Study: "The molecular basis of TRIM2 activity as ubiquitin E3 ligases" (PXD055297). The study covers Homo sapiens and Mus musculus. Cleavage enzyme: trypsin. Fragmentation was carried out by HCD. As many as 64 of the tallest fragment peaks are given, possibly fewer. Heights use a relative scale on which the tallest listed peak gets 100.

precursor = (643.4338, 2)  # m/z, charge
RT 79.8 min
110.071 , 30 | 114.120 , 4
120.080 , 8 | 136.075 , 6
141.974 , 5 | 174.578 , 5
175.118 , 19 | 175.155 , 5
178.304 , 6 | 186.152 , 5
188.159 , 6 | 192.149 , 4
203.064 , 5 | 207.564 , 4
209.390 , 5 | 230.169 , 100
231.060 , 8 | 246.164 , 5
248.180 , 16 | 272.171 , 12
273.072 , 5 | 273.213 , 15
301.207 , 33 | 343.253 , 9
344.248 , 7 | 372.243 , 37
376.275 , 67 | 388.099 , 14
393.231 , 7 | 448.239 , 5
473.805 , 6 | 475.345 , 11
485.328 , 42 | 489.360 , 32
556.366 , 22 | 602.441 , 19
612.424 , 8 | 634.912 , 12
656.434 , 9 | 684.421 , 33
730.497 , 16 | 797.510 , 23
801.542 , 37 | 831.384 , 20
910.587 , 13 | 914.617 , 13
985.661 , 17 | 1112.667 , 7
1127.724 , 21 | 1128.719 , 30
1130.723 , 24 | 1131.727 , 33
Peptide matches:
  [TMT6plex]-AALAQLLK[TMT6plex] - almost certain, 99%
Mods: a TMT 6/10/11-plex tag on the N-terminus and a TMT 6/10/11-plex tag on K8
Molecular formula: C54[13C]8H110N12[15N]2O14
Calculated mass: 1284.8535 Da
Precursor error: -0.4 ppm
Intensity explained: 59%
Bond coverage: 7 of 7
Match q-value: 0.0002
Neutral mass: 1284.853 Da
Stretches of unproven order: none
Matched peaks:
- 230.169: tag ion
- 273.213: a1
- 301.207: b1
- 344.248: a2
- 372.243: b2
- 376.275: y1
- 485.328: b3
- 489.360: y2
- 556.366: b4
- 602.441: y3
- 634.912: precursor-NH3++
- 684.421: b5
- 730.497: y4
- 797.510: b6
- 801.542: y5
- 910.587: b7
- 914.617: y6
- 985.661: y7